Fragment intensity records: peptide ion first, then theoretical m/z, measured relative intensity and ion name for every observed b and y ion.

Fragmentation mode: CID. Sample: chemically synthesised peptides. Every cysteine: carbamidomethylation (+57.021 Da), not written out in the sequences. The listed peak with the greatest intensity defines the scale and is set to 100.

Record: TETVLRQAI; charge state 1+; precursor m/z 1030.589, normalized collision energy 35
332.145 = 3 (b3);
431.214 = 3 (b4);
487.299 = 5 (y4);
544.298 = 3 (b5);
600.383 = 5 (y5);
699.451 = 7 (y6);
700.399 = 41 (b6);
800.499 = 100 (y7);
828.457 = 12 (b7);
899.495 = 18 (b8);
929.541 = 4 (y8)

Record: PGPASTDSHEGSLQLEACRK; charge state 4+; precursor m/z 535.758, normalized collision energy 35
155.081 = 1 (b2);
267.644 = 2 (y4++);
323.171 = 3 (b4);
332.166 = 1 (y5++);
388.708 = 3 (y6++);
410.203 = 2 (b5);
425.688 = 4 (b9++);
463.245 = 4 (y3);
476.574 = 8 (y12+++);
490.209 = 6 (b10++);
505.584 = 85 (y13+++);
509.279 = 3 (y8++);
511.251 = 2 (b6);
518.720 = 7 (b11++);
543.927 = 1 (y14+++);
562.236 = 4 (b12++);
577.609 = 4 (y15+++);
581.306 = 15 (y10++);
606.620 = 17 (y16+++);
618.778 = 5 (b13++);
626.278 = 21 (b7);
630.299 = 13 (y17+++);
645.827 = 20 (y11++);
663.324 = 100 (y5);
665.306 = 4 (b19+++);
681.657 = 79 (y19+++);
682.807 = 15 (b14++);
713.310 = 2 (b8);
714.357 = 5 (y12++);
739.350 = 4 (b15++);
757.873 = 4 (y13++);
776.408 = 4 (y6);
815.386 = 4 (y14++);
865.910 = 4 (y15++);
909.426 = 9 (y16++);
944.945 = 5 (y17++)

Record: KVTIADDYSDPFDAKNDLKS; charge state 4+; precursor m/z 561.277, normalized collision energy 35
228.171 = 1 (b2);
257.173 = 2 (b5++);
314.687 = 2 (b6++);
329.218 = 2 (b3);
347.229 = 4 (y3);
372.200 = 4 (b7++);
378.865 = 10 (y10+++);
388.219 = 8 (y7++);
417.207 = 5 (y11+++);
442.302 = 10 (b4);
446.217 = 13 (y12+++);
453.732 = 19 (b8++);
462.256 = 1 (y4);
497.248 = 9 (b9++);
500.572 = 24 (y13+++);
513.340 = 12 (b5);
519.267 = 4 (y9++);
538.914 = 17 (y14+++);
567.793 = 16 (y10++);
576.299 = 2 (y5);
577.257 = 14 (y15+++);
594.284 = 4 (b16+++);
600.936 = 4 (y16+++);
625.307 = 54 (y11++);
628.366 = 10 (b6);
632.627 = 2 (b17+++);
638.630 = 2 (y17+++);
668.823 = 100 (y12++);
672.313 = 2 (y18+++);
676.822 = 2 (b12++);
704.394 = 5 (y6);
705.336 = 4 (y19+++);
713.020 = 5 (b19+++);
734.336 = 2 (b13++);
743.393 = 27 (b7);
750.354 = 17 (y13++);
775.431 = 3 (y7);
807.868 = 11 (y14++);
865.381 = 6 (y15++);
906.457 = 5 (b8)

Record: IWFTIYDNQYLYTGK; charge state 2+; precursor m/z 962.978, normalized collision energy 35
300.171 = 4 (b2);
305.182 = 6 (y3);
447.239 = 3 (b3);
468.245 = 15 (y4);
548.287 = 5 (b4);
581.329 = 8 (y5);
661.371 = 11 (b5);
689.338 = 1 (y11++);
744.393 = 12 (y6);
813.396 = 11 (y13++);
824.434 = 6 (b6);
872.451 = 4 (y7);
906.436 = 5 (y14++);
939.461 = 7 (b7);
986.494 = 13 (y8);
1053.504 = 2 (b8);
1101.521 = 29 (y9);
1181.563 = 5 (b9);
1264.584 = 100 (y10);
1344.626 = 7 (b10);
1377.668 = 11 (y11);
1457.710 = 12 (b11);
1478.716 = 12 (y12);
1620.773 = 10 (b12);
1625.785 = 11 (y13);
1721.821 = 5 (b13);
1778.842 = 2 (b14)

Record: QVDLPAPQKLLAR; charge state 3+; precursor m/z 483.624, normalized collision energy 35
228.134 = 2 (b2);
246.156 = 1 (y2);
359.240 = 2 (y3);
413.269 = 13 (y7++);
448.787 = 3 (y8++);
456.245 = 3 (b4);
472.324 = 9 (y4);
497.314 = 100 (y9++);
553.856 = 9 (y10++);
600.419 = 2 (y5);
602.358 = 1 (b11++);
611.369 = 31 (y11++);
624.335 = 1 (b6);
825.531 = 2 (y7)

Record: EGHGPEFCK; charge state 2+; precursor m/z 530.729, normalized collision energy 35
307.143 = 8 (y2);
324.130 = 12 (b3);
381.152 = 8 (b4);
437.697 = 100 (y7++);
454.212 = 12 (y3);
466.208 = 12 (y8++);
607.247 = 4 (b6);
680.307 = 21 (y5);
737.329 = 46 (y6);
914.346 = 8 (b8)

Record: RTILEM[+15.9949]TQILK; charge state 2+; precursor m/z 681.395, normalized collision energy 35
260.197 = 29 (y2);
484.324 = 14 (b4);
495.258 = 14 (b8++);
551.800 = 43 (b9++);
613.367 = 43 (b5);
760.402 = 29 (b6);
989.508 = 57 (b8);
1102.593 = 100 (b9);
1215.677 = 71 (b10)

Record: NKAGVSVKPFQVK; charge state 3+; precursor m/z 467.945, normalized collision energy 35
147.113 = 3 (y1);
246.181 = 3 (y2);
309.684 = 20 (y5++);
314.182 = 11 (b3);
371.204 = 3 (b4);
373.732 = 8 (y6++);
374.240 = 5 (y3);
423.266 = 4 (y7++);
441.264 = 1 (b9++);
514.798 = 1 (b10++);
516.316 = 5 (y9++);
521.308 = 4 (y4);
544.827 = 51 (y10++);
557.304 = 5 (b6);
578.827 = 5 (b11++);
580.345 = 32 (y11++);
618.361 = 78 (y5);
628.362 = 15 (b12++);
644.393 = 100 (y12++);
656.373 = 34 (b7);
746.456 = 4 (y6);
784.468 = 3 (b8);
932.556 = 1 (y8)

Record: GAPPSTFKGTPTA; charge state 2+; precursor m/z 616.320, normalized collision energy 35
288.155 = 2 (y3);
511.251 = 2 (b6);
552.290 = 100 (y11++);
571.796 = 1 (b12++);
944.484 = 2 (b10);
1006.520 = 2 (y10)

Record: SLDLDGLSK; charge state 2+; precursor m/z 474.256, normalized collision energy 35
201.123 = 23 (b2);
202.629 = 1 (y4++);
234.145 = 3 (y2);
316.150 = 10 (b3);
316.684 = 1 (y6++);
404.250 = 3 (y4);
429.234 = 4 (b4);
430.740 = 2 (y8++);
519.277 = 9 (y5);
544.261 = 2 (b5);
632.361 = 12 (y6);
714.367 = 2 (b7);
747.388 = 100 (y7)

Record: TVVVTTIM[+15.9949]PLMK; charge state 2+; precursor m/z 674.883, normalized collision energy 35
201.123 = 16 (b2);
278.153 = 7 (y2);
300.192 = 30 (b3);
374.708 = 2 (y6++);
391.237 = 3 (y3);
399.260 = 24 (b4);
425.232 = 3 (y7++);
475.756 = 9 (y8++);
488.290 = 100 (y4);
500.308 = 23 (b5);
525.290 = 7 (y9++);
574.825 = 28 (y10++);
601.356 = 32 (b6);
635.326 = 95 (y5);
714.440 = 17 (b7);
748.410 = 94 (y6);
849.457 = 58 (y7);
861.475 = 52 (b8);
950.505 = 89 (y8);
958.528 = 10 (b9);
1049.573 = 50 (y9);
1071.612 = 10 (b10);
1148.642 = 32 (y10);
1202.652 = 39 (b11)

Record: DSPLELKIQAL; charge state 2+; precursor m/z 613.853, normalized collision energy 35
203.139 = 5 (y2);
331.198 = 2 (y3);
413.203 = 3 (b4);
444.282 = 3 (y4);
512.824 = 100 (y9++);
542.246 = 9 (b5);
548.306 = 39 (b10++);
556.340 = 3 (y10++);
572.377 = 15 (y5);
655.330 = 14 (b6);
685.461 = 17 (y6);
783.425 = 3 (b7);
814.503 = 10 (y7);
896.509 = 7 (b8);
927.587 = 2 (y8);
1024.640 = 19 (y9);
1095.604 = 2 (b10)

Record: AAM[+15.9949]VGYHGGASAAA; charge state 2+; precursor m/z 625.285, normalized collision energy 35
290.117 = 3 (b3);
389.185 = 2 (b4);
446.207 = 1 (b5);
509.724 = 12 (b11++);
545.243 = 64 (b12++);
554.248 = 6 (y12++);
580.761 = 100 (b13++);
589.767 = 2 (y13++);
609.270 = 2 (b6);
641.300 = 2 (y8);
746.329 = 2 (b7);
804.363 = 3 (y9);
860.372 = 2 (b9);
861.385 = 11 (y10);
960.453 = 5 (y11);
1018.441 = 7 (b11);
1089.478 = 13 (b12)